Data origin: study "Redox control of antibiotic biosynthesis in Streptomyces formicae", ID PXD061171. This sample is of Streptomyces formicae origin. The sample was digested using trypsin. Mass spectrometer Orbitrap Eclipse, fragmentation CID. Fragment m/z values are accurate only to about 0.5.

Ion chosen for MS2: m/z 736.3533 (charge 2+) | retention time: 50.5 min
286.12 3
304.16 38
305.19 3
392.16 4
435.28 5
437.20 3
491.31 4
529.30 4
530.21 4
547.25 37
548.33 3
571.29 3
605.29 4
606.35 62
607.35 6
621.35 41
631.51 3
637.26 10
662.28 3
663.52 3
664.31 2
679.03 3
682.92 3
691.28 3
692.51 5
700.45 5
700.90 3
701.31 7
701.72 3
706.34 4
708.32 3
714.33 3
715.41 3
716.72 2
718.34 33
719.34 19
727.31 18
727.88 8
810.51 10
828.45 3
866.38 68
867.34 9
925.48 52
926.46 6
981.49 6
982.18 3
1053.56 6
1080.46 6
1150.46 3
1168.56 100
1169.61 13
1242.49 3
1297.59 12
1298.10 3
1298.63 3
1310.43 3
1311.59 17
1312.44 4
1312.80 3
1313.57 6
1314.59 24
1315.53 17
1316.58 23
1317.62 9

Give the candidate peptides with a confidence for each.
[+304.2071]-SVDGFDQDER (0.99)

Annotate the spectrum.
- y2-H2O, 286.12
- y2, 304.16
- b1, 392.16
- b2, 491.31
- y4-H2O, 529.30
- y4, 547.25
- y4 isotope, 548.33
- b3, 606.35
- b3 isotope, 607.35
- y5, 662.28
- b4, 663.52
- precursor-H2O 2+, 727.31
- b5, 810.51
- y7, 866.38
- y7 isotope, 867.34
- b6, 925.48
- b6 isotope, 926.46
- y8, 981.49
- b7, 1053.56
- y9, 1080.46
- b8-H2O, 1150.46
- b8, 1168.56
- b8 isotope, 1169.61
- b9, 1297.59

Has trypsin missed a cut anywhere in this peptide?
The peptide contains none.